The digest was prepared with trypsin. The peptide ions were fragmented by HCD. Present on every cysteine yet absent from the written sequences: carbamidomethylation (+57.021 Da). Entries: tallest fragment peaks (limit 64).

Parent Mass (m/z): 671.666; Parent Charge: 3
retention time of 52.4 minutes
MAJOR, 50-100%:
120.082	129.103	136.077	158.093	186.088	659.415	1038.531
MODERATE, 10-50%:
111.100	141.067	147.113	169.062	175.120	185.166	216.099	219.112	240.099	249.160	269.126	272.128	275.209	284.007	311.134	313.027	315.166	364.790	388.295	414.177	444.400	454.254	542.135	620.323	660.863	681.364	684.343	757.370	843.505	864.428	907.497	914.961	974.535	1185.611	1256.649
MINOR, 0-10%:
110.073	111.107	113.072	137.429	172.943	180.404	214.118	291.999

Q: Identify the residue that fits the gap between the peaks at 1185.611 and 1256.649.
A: They sit 71.038 apart, and that matches alanine (A) (residue mass 71.037).

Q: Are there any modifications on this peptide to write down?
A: Affirmative: oxidation on M12.

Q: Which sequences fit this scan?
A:
#1 NATNVEQAFMTM[Oxidation]AAEIKK - 0.99

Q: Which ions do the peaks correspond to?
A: 147.11 [y_1]; 275.21 [y_2]; 388.30 [y_3]; 659.42 [y_6]; 907.50 [y_8]; 454.25 [y_8^2+]; 1038.53 [y_9]; 1185.61 [y_10]; 1256.65 [y_11]; 757.37 [y_13^2+]; 186.09 [b_2]; 129.10 [y_1-H2O]; 974.54 [y_9-CH4SO]; 620.32 [y_11-NH3^2+]; 684.34 [y_12-NH3^2+]; 169.06 [b_2-NH3]; 269.13 [b_3-H2O]; 158.09 [a_2]; 214.12 [internal NV]; 216.10 [internal TN]; 219.11 [internal AF]; 315.17 [internal TNV]; 120.08 [immonium F]

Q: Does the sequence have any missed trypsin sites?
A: 1 missed: after K17.

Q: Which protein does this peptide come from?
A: Ras-related protein Rab-1B (RAB1B, Q9H0U4), residues 154 to 171; it is shared, with other genes numbering 1.

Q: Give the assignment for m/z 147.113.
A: The signal at m/z 147.113 corresponds to y_1, namely the last residue (K), charge 1+.

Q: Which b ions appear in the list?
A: b2.